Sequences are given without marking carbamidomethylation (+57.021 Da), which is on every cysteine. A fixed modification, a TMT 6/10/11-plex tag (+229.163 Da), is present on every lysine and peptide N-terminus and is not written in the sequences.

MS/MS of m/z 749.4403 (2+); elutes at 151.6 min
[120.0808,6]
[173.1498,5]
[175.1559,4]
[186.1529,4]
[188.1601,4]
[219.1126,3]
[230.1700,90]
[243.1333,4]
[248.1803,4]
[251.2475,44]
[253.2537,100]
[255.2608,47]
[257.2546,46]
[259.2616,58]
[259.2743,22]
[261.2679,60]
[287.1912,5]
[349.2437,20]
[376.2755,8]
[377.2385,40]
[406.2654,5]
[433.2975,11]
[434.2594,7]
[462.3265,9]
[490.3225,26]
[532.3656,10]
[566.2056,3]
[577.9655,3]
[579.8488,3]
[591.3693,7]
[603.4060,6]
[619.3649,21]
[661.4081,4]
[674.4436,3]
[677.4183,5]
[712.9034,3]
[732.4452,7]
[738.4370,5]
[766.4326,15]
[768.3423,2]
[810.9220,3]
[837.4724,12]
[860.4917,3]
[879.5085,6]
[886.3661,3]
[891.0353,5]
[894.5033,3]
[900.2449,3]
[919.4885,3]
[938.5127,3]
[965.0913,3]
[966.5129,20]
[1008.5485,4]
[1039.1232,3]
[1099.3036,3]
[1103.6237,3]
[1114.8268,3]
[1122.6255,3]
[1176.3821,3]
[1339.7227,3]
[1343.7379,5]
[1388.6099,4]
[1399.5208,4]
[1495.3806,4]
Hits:
#1 FLEFAEVGK [0.99]
Modifications: only the fixed ones
Molecular formula: C66[13C]8H114N12[15N]2O18
Mass error: +1.1 ppm
Share of listed intensity explained: 39%
Backbone bonds with an ion: 8 of 8
Organism: Mytilus galloprovincialis
Order taken from the database: none
Explained peaks:
[120.0808,6] "imm F"
[173.1498,5] "?"
[175.1559,4] "?"
[186.1529,4] "?"
[188.1601,4] "?"
[219.1126,3] "?"
[230.1700,90] "cleaved tag"
[243.1333,4] "?"
[248.1803,4] "?"
[251.2475,44] "?"
[253.2537,100] "?"
[255.2608,47] "?"
[257.2546,46] "?"
[259.2616,58] "?"
[259.2743,22] "?"
[261.2679,60] "?"
[287.1912,5] "?"
[349.2437,20] "a1"
[376.2755,8] "y1"
[377.2385,40] "b1"
[406.2654,5] "?"
[433.2975,11] "y2"
[434.2594,7] "?"
[462.3265,9] "a2"
[490.3225,26] "b2"
[532.3656,10] "y3"
[566.2056,3] "?"
[577.9655,3] "?"
[579.8488,3] "?"
[591.3693,7] "a3"
[603.4060,6] "?"
[619.3649,21] "b3"
[661.4081,4] "y4"
[674.4436,3] "?"
[677.4183,5] "?"
[712.9034,3] "?"
[732.4452,7] "y5"
[738.4370,5] "a4"
[766.4326,15] "b4"
[768.3423,2] "?"
[810.9220,3] "?"
[837.4724,12] "b5"
[860.4917,3] "?"
[879.5085,6] "y6"
[886.3661,3] "?"
[891.0353,5] "?"
[894.5033,3] "?"
[900.2449,3] "?"
[919.4885,3] "?"
[938.5127,3] "a6"
[965.0913,3] "?"
[966.5129,20] "b6"
[1008.5485,4] "y7"
[1039.1232,3] "?"
[1099.3036,3] "?"
[1103.6237,3] "y8-H2O"
[1114.8268,3] "?"
[1122.6255,3] "?"
[1176.3821,3] "?"
[1339.7227,3] "?"
[1343.7379,5] "?"
[1388.6099,4] "?"
[1399.5208,4] "?"
[1495.3806,4] "?"

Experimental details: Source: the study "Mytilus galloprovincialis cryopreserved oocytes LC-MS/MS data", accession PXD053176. Sample: Mytilus galloprovincialis. Sample details: material: oocytes; multiplexed conditions: seawater control, DMSO 1.5 M, ethylene glycol 1.5 M, each cryoprotectant with flash freezing or monitored slow freezing; fraction: 6. The protease used was trypsin. The mass spectrometer used for acquisition was LTQ Orbitrap Elite.